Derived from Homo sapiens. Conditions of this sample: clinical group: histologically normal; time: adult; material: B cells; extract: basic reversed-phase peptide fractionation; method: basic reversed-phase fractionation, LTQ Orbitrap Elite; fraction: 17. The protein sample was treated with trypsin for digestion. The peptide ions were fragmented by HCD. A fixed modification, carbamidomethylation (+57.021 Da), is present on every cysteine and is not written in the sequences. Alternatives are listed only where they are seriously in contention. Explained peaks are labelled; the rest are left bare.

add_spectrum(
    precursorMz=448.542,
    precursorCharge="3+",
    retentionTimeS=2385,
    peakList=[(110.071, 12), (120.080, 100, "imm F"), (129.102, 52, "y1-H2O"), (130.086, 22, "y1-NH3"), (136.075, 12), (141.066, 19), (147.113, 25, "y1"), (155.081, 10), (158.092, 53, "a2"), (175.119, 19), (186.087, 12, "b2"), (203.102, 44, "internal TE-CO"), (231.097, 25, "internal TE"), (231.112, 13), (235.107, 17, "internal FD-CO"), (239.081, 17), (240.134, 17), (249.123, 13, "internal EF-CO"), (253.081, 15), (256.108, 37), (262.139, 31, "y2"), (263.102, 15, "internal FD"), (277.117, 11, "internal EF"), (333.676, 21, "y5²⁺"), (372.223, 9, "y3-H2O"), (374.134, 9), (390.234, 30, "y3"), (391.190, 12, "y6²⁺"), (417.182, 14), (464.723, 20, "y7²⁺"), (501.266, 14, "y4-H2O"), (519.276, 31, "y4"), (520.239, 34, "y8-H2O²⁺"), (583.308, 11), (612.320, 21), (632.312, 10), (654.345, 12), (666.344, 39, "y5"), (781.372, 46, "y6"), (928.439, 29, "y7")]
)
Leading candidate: NATEFDFEKDK
Posterior probability: 99%
Also possible: nothing close
Formula: C59H86N14O22
Explained intensity: 74%
Backbone bonds with an ion: 8 of 10
Taxon: Homo sapiens
Residues whose order the peaks leave open: N1-A2, T3-E4